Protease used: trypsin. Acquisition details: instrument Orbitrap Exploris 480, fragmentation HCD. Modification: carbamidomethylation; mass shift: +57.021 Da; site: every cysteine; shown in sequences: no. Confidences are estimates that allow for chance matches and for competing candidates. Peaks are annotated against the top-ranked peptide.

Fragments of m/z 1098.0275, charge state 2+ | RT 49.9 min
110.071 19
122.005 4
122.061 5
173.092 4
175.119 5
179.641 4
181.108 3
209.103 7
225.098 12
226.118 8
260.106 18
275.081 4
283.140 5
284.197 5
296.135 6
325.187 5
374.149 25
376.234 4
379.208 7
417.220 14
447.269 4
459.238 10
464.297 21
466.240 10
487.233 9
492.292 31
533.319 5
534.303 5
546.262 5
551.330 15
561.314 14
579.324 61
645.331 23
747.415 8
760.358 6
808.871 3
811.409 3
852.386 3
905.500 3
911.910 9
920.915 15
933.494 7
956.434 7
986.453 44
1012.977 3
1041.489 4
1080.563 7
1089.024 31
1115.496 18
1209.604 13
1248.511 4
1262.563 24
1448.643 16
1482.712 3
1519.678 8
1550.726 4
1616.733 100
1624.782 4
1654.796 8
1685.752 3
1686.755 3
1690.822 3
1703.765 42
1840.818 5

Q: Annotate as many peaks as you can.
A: 175.119 y(1) +R; 417.220 y(4) +GGQ; 546.262 y(5) +E; 645.331 y(6) +V; 760.358 y(7) +D; 986.453 y(9) +PE; 1115.496 y(10) +E; 1262.563 y(11) +F; 1448.643 y(12) +W; 1519.678 y(13) +A; 1616.733 y(14) +P; 808.871 y(14)^2+; 1703.765 y(15) +S; 852.386 y(15)^2+; 1840.818 y(16) +H; 920.915 y(16)^2+; 956.434 y(17)^2+ +A; 1012.977 y(18)^2+ +I; 1041.489 y(19)^2+ +G; 284.197 b(3) +IGI; 492.292 b(5) +AH; 579.324 b(6) +S; 747.415 b(8) +PA; 933.494 b(9) +W; 1080.563 b(10) +F; 1209.604 b(11) +E; 1550.726 b(14) +PED; 1685.752 y(15)-H2O; 911.910 y(16)-H2O^2+; 561.314 b(6)-H2O; 464.297 a(5); 551.330 a(6); 905.500 a(9); 1089.024 prec-H2O^2+; 181.108 internal AH-CO; 209.103 internal AH; 225.098 internal HS; 296.135 internal AHS; 379.208 internal GIAH; 110.071 immonium H; 1686.755 y(15)-H2O 13C

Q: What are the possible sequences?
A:
#1 IGIAHSPAWFEPEDVEGGQR (99%)